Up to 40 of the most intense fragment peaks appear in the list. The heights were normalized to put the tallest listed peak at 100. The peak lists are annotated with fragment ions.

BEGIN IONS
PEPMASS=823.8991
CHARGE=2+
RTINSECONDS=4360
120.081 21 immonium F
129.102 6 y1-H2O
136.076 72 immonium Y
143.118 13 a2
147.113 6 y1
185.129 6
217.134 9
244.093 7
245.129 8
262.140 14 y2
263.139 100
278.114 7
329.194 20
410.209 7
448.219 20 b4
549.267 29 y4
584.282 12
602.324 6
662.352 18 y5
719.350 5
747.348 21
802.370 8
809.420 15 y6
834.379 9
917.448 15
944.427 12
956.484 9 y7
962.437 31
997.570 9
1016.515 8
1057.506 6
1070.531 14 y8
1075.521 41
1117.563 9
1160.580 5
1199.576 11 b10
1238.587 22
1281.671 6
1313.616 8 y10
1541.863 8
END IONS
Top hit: GLYNENFFLTWDK [0.99]
Modified residues: none | Formula: C79H107N17O22 | Precursor error: +3.6 ppm | Matched intensity: 39% | Bond coverage: 10 of 12 | From protein: Knotted carbamoyltransferase YgeW (ygeW, A0A0B7GWW4)

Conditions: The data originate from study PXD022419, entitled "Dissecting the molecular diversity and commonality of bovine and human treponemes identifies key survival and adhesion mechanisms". Experimental condition: organism: Treponema phagedenis; material: cell pellet. The peptides come from proteins digested with trypsin. The measurements were made on Q Exactive.